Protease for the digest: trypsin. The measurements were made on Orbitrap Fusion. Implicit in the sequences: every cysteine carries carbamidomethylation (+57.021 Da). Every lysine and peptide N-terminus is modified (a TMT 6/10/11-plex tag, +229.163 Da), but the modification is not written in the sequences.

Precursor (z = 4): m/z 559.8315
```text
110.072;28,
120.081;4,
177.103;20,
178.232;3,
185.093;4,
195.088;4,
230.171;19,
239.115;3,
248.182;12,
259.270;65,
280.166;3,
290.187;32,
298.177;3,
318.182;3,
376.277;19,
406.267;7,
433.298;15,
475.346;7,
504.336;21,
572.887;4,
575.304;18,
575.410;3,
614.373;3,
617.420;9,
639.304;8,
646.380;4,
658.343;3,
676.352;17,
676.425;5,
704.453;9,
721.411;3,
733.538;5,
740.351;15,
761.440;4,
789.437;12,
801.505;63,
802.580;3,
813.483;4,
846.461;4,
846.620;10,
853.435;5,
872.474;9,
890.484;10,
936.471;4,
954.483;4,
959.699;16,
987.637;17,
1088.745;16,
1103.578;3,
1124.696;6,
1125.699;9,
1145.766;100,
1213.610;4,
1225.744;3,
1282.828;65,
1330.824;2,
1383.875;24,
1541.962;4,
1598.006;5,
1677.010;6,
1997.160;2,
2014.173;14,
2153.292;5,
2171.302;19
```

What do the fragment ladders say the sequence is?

The precursor appears at m/z 559.8315 with charge 4+; its neutral mass is 2235.297 Da.

y ladder, read from the C-terminal end, beginning with water plus a proton (19.018):
y1 376.277: +357.259 = K(+229.16)
y2 733.538: +357.261 = K(+229.16)
y3 846.620: +113.082 = L/I
y4 959.699: +113.079 = L/I
y5 1088.745: +129.046 = E
y6 1145.766: +57.021 = G
y7 1282.828: +137.062 = H
y8 1383.875: +101.047 = T
y10 1598.006: +214.131 = maybe L/I + T; order not shown
Step from the last y ion to MH+: 638.30 = an unresolved gap

Reading the b ions from the N-terminus, with a proton (1.007) as the start:
b? 639.304: +638.297 = an unresolved gap
b? 740.351: +101.047 = T
b? 853.435: +113.084 = L/I
b? 954.483: +101.048 = T

So far the sequence reads [638.297]TLTHGELLKK, with masses in place of the unread parts. Read L as L or I.

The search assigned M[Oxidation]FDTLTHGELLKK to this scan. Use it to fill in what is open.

[TMT6plex]-M[Oxidation]FD accounts for the 638.297 gap (calc. 638.294).
Calculated mass 2235.291 Da; observed 2235.297 Da.

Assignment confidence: high
Assignments: immonium H at 110.072, immonium F at 120.081, tag ion at 230.171, y_1 at 376.277, b_3-CH4SO at 575.304, b_3 at 639.304, b_4-CH4SO at 676.352, y_2 at 733.538, b_4 at 740.351, b_5-CH4SO at 789.437, y_3 at 846.620, b_5 at 853.435, b_6-CH4SO at 890.484, b_6-H2O at 936.471, b_6 at 954.483, y_4 at 959.699, y_5 at 1088.745, y_6 at 1145.766, b_9-CH4SO at 1213.610, y_7 at 1282.828, y_8 at 1383.875, y_10 at 1598.006